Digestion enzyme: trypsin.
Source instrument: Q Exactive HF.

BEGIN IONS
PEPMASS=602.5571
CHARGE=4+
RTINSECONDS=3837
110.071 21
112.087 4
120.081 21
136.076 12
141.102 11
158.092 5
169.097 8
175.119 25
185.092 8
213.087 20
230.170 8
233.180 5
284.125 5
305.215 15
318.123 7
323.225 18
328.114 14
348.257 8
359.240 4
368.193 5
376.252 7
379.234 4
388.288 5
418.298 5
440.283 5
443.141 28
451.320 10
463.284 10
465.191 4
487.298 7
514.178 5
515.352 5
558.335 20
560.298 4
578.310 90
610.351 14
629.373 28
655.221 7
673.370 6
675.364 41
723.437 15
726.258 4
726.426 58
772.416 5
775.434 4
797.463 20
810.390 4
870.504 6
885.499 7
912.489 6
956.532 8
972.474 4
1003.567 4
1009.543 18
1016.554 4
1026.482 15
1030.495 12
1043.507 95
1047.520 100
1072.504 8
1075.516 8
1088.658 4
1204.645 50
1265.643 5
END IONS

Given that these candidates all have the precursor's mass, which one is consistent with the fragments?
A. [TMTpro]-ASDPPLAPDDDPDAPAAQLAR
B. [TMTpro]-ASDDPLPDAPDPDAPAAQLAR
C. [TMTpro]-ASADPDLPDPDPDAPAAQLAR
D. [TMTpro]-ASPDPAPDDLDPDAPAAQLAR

The answer is A.

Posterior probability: 0.99
Peaks accounted for: imm. R-NH3 (112.087), y1-NH3+ (158.092), y1+ (175.119), int(APD) (284.125), whole tag (305.215), int(PDD) (328.114), a1+ (348.257), y3+ (359.240), int(PAAQ) (368.193), b1+ (376.252), int(PPLA) (379.234), int(PDDD) (443.141), b2+ (463.284), y4+ (487.298), y5+ (558.335), b3-H2O+ (560.298), b3+ (578.310), y6+ (629.373), int(PDDDPD) (655.221), b4+ (675.364), y7+ (726.426), b5+ (772.416), y8+ (797.463), b6+ (885.499), y9+ (912.489), b7+ (956.532), y10+ (1009.543), b10-H2O+ (1265.643)